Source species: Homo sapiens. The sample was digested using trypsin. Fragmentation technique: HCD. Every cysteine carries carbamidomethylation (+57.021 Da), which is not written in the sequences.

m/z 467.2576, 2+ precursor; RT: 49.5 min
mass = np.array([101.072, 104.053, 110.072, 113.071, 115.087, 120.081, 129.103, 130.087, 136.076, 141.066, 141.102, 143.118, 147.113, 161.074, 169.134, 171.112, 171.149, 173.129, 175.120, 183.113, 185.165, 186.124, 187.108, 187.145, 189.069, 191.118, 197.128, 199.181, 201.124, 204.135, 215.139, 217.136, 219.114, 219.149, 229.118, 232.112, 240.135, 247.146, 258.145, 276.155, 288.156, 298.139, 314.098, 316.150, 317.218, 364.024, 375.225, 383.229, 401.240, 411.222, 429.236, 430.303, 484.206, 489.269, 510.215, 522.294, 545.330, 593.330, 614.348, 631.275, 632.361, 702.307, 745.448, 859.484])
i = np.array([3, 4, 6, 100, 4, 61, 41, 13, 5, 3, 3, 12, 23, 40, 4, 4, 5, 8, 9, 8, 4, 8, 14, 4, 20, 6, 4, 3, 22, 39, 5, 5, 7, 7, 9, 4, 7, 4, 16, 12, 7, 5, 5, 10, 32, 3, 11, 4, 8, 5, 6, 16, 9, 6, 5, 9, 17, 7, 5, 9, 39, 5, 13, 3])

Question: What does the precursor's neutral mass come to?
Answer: Mass (neutral) 932.501 Da, computed as (m/z − 1.00728) × 2.

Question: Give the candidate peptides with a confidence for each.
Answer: {"GMISN[Deamidated]LLGK": "99%"}

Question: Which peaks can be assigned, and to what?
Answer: 104.053: imm(M); 129.103: y1-H2O; 130.087: y1-NH3; 147.113: y1; 161.074: a2; 186.124: y2-H2O; 187.108: y2-NH3; 189.069: b2; 204.135: y2; 298.139: int. ISN[Deamidated]-H2O; 316.150: int. ISN[Deamidated]; 317.218: y3; 429.236: int. ISN[Deamidated]L; 430.303: y4; 545.330: y5; 614.348: y6-H2O; 632.361: y6; 745.448: y7

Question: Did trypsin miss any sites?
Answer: Zero missed sites.

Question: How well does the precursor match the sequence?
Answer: Expected m/z 467.2573; deviation +0.6 ppm.

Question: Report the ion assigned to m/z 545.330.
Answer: The ion observed at m/z 545.330 is y5. It represents the last 5 residues (NLLGK), charge 1+.

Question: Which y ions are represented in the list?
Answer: y1, y2, y3, y4, y5, y6 and y7.